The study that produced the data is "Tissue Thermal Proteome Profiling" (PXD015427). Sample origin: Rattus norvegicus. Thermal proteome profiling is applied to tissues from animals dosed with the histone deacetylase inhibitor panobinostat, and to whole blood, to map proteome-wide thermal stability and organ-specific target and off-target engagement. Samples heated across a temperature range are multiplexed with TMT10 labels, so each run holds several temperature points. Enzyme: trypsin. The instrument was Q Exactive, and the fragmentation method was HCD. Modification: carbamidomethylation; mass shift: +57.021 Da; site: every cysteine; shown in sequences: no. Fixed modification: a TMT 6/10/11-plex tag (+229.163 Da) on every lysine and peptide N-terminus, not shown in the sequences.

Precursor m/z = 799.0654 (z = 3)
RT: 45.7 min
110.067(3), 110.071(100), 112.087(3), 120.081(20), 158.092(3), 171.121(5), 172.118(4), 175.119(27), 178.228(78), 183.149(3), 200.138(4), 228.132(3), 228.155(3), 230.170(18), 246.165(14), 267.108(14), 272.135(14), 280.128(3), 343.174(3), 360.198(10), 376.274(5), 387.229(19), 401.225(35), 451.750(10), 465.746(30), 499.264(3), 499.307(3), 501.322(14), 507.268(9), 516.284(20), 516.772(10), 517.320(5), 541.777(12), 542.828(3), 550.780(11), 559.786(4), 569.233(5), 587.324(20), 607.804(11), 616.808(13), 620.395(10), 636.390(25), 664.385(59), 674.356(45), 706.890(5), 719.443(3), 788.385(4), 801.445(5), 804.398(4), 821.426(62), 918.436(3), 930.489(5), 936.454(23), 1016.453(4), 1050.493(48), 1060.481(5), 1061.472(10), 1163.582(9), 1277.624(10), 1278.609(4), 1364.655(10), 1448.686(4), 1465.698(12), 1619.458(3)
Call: not identified
Neutral mass: 2394.174 Da